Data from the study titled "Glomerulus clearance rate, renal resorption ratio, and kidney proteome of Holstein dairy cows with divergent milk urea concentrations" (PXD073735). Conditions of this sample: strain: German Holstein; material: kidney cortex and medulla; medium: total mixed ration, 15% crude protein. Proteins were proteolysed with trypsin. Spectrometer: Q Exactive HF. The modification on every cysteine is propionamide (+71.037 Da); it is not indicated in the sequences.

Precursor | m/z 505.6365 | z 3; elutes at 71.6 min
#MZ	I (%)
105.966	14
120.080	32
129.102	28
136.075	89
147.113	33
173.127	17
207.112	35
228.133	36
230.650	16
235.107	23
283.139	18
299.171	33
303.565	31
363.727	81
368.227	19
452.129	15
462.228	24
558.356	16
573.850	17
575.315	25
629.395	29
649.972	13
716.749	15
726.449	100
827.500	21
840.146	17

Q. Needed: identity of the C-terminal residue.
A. Lysine (K)

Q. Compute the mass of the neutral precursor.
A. Result 1513.888 Da; calc: (m/z − 1.00728) × 3.

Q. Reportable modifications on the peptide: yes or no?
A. No modifications to list.

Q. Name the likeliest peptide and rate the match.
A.
1. YAVQLLTPANLLAK | almost certain, 99%

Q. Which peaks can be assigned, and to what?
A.
726.449	y7
136.075	Y immonium
363.727	y7 2+
228.133	internal VQ
207.112	a2
299.171	internal AVQ
147.113	y1
629.395	y6
129.102	y1-H2O
575.315	b5
462.228	b4
235.107	b2
827.500	y8
283.139	internal PAN
558.356	y5